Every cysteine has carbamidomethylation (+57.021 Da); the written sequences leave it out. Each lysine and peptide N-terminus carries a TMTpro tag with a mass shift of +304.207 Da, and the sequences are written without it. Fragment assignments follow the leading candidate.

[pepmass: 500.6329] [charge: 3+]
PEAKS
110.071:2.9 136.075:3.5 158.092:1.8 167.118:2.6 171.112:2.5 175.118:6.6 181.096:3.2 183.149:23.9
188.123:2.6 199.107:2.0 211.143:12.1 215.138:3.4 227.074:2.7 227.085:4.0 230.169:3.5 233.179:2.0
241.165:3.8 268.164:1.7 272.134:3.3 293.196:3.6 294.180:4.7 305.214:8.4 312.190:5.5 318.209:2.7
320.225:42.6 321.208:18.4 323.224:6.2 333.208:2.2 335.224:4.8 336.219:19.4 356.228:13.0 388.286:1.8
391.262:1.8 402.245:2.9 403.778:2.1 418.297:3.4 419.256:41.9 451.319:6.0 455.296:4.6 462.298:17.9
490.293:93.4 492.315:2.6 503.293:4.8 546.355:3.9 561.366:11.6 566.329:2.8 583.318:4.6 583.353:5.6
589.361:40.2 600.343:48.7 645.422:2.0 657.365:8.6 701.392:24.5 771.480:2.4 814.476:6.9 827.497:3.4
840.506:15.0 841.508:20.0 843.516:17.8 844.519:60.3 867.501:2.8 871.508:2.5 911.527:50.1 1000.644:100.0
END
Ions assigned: y1-NH3+ 158.092; internal AV 171.112; y1+ 175.118; internal TP-H2O 181.096; internal PI-CO 183.149; internal TP 199.107; internal PI 211.143; internal IT 215.138; internal AVP 268.164; y2-NH3+ 272.134; internal PIT-H2O 294.180; intact tag 305.214; internal PIT 312.190; a1+ 391.262; y3+ 402.245; b1+ 419.256; a2+ 462.298; b2+ 490.293; y4+ 503.293; a3+ 561.366; y5-NH3+ 583.318; b3+ 589.361; y5+ 600.343; y6+ 701.392; y7+ 814.476; y8+ 911.527
Hits:
1. NAVPITPTLNR, probability 99%
Theoretical neutral mass: 1498.8792 Da; Matched intensity: 51%; Cleavages seen: 9 of 10; Source protein: Alpha-S2-casein (CSN1S2, P02663); Location: 130-140; Species: Bos taurus

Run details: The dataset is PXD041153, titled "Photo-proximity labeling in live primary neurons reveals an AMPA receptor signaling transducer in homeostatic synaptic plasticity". The sample was taken from Rattus norvegicus. The sample: material: primary neurons. Digestion of the proteins employed trypsin. Instrument of acquisition: Orbitrap Exploris 480. The software merged each recognised isotope cluster into one peak at charge 1.